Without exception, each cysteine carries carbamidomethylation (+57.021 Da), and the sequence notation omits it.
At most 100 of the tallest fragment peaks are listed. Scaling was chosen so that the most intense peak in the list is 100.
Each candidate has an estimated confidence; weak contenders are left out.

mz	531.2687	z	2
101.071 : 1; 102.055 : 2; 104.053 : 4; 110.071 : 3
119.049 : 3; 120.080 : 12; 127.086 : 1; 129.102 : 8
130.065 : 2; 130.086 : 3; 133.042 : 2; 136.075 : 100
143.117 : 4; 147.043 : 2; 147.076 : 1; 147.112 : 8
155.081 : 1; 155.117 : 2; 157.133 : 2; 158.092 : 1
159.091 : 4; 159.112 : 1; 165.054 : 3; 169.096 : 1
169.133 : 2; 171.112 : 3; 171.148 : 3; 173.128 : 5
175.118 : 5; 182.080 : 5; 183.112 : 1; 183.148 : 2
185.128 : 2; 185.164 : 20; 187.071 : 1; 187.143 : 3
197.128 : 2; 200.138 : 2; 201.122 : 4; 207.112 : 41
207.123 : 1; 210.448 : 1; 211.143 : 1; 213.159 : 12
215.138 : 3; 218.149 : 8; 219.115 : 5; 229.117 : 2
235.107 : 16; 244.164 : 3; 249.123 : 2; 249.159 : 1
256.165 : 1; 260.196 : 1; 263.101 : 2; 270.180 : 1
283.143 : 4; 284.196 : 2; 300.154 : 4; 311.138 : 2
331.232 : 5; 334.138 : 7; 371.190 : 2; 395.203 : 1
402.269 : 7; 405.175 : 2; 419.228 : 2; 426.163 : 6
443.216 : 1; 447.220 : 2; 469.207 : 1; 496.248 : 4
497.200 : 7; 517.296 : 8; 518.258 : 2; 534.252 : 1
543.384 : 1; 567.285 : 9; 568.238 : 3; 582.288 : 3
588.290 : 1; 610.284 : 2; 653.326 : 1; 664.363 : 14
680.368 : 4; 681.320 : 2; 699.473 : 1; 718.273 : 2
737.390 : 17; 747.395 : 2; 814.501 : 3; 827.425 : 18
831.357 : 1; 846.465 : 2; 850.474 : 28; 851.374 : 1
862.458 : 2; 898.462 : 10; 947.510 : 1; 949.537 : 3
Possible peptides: {"YAYFDALAK": "almost certain, 99%"}
Formula: C52H72N10O14
Theoretical neutral mass: 1060.5229 Da
Matched intensity: 57%
Bond coverage: 8 of 8
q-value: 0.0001
Cleavage: one end was not made by the enzyme
Order taken from the database: none
Labelled peaks: 120.080 is F immonium; 129.102 is y1-H2O; 130.086 is y1-NH3; 136.075 is Y immonium; 147.112 is y1; 157.133 is int AL-CO; 185.128 is int AL; 187.071 is int DA; 200.138 is y2-H2O; 201.122 is y2-NH3; 207.112 is a2; 218.149 is y2; 235.107 is b2; 256.165 is int ALA; 263.101 is int FD; 283.143 is int YF-CO; 300.154 is int DAL; 311.138 is int YF; 331.232 is y3; 334.138 is int FDA; 371.190 is int DALA; 402.269 is y4; 426.163 is int YFD; 447.220 is int FDAL; 497.200 is int AYFD; 517.296 is y5; 664.363 is y6; 827.425 is y7; 898.462 is y8

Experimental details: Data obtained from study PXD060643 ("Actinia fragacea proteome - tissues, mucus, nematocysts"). The sample originates from Actinia fragacea. The sample: extract: SDT buffer protein extract, trypsin digest. The proteins had been digested by trypsin. Spectra were recorded on Q Exactive HF using HCD fragmentation.